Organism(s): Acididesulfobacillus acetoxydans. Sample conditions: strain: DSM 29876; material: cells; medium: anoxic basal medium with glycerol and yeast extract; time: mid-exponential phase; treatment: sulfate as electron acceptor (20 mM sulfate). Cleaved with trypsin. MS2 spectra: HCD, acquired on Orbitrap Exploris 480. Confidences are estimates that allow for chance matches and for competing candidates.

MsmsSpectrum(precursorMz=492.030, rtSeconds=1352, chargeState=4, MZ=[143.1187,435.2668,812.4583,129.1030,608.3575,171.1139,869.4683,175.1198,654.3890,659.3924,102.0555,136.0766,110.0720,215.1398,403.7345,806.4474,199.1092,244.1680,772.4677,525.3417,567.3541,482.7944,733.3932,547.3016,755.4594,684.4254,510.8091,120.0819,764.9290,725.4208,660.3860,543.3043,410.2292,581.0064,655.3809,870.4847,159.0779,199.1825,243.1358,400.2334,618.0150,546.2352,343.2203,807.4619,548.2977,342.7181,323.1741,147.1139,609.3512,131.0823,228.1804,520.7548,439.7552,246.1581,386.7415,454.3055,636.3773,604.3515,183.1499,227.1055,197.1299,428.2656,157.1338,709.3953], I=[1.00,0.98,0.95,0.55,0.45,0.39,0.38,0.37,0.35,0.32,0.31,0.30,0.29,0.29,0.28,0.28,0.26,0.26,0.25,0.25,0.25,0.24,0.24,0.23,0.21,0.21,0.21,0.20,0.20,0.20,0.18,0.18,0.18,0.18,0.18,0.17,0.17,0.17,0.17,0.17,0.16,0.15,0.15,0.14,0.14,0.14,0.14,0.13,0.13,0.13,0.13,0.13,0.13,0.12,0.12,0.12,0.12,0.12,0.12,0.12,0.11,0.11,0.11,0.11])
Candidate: KIFSQELEIAPTPLHNK [probable]
Monoisotopic mass: 1964.0731 Da; Explained intensity: 20%; Cleavages seen: 7 of 16; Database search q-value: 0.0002; Source protein: 4Fe-4S ferredoxin-type, iron-sulphur binding domain protein (DEACI_2849, A0A8S0XC87); Organism: Acididesulfobacillus acetoxydans
Identified fragments: 147.1139 (y1), 131.0823 (y2++), 608.3575 (y5), 709.3953 (y6), 806.4474 (y7), 403.7345 (y7++), 604.3515 (b5), 733.3932 (b6), 129.1030 (y1-H2O), 102.0555 (E immonium), 110.0720 (H immonium), 120.0819 (F immonium)